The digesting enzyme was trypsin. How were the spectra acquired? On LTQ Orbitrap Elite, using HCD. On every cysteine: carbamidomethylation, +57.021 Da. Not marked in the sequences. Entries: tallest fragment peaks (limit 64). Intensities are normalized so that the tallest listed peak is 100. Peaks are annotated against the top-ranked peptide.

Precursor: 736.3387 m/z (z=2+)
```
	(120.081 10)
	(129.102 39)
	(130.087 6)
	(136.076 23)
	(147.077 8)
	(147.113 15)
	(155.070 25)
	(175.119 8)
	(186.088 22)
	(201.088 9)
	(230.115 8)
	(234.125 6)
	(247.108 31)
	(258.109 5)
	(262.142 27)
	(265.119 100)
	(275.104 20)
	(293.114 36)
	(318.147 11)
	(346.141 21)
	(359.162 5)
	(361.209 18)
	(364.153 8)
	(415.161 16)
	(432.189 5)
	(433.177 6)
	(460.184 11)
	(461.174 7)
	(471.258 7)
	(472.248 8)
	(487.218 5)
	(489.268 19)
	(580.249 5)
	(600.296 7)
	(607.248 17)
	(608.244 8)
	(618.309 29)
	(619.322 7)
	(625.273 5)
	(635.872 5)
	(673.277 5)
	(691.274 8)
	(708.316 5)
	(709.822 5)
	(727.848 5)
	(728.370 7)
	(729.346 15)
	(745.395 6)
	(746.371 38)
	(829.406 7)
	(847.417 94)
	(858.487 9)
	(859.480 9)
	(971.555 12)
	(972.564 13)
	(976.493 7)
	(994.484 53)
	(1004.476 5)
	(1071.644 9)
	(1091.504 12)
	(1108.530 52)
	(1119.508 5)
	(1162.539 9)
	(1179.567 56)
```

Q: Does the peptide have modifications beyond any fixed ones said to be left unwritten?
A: Modifications to report: none.

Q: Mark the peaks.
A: 147.113 y1 | 262.142 y2 | 361.209 y3 | 489.268 y4 | 618.309 y5 | 746.371 y6 | 847.417 y7 | 994.484 y8 | 1108.530 y9 | 1179.567 y10 | 293.114 b2 | 364.153 b3 | 129.102 y1-H2O | 130.087 y1-NH3 | 471.258 y4-H2O | 600.296 y5-H2O | 729.346 y6-NH3 | 829.406 y7-H2O | 1091.504 y9-NH3 | 1162.539 y10-NH3 | 275.104 b2-H2O | 346.141 b3-H2O | 460.184 b4-H2O | 607.248 b5-H2O | 265.119 a2 | 186.088 int(AN) | 230.115 int(TQ) | 258.109 int(QE) | 487.218 int(TQEQ) | 120.081 imm(F) | 136.076 imm(Y)

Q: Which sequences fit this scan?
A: {"EYANFTQEQVDK": "99%"}

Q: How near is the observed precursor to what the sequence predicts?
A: Since the calculated m/z is 736.3386, the error works out to +0.1 ppm.

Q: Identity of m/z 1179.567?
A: For m/z 1179.567, the assignment is y10: the last 10 residues (ANFTQEQVDK), charge 1+.